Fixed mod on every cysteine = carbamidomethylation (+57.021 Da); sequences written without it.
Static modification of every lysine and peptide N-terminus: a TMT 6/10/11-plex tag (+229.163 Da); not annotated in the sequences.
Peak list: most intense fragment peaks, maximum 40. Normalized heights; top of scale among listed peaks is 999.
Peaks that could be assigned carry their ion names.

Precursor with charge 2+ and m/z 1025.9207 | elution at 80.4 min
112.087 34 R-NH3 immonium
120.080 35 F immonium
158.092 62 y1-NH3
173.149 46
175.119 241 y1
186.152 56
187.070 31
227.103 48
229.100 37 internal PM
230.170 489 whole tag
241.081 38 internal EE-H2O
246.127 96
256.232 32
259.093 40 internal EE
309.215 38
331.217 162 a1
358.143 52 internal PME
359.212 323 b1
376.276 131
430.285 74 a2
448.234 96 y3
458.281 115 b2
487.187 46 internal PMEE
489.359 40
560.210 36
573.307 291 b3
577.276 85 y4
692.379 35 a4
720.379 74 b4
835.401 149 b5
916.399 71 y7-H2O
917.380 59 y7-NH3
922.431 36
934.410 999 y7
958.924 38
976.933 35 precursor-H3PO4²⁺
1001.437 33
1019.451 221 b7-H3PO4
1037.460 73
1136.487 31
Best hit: EVDFDS[+79.9663]DPMEECLR
Assignment confidence: near certain
Modifications: phosphorylation on S6
Chemical formula: C79[13C]4H129N19[15N]O34PS2
Calculated mass: 2049.8264 Da
Precursor mass error: +0.2 ppm
Precursor neutral mass: 2049.827 Da

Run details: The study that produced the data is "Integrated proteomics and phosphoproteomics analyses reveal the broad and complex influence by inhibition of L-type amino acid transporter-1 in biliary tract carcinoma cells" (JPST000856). In terms of species, the sample is from Homo sapiens. Sample conditions: strain: HuCCT1; material: biliary tract cancer cells; extract: IMAC phosphopeptide enrichment. The protein sample was treated with trypsin for digestion. Source instrument: Q Exactive.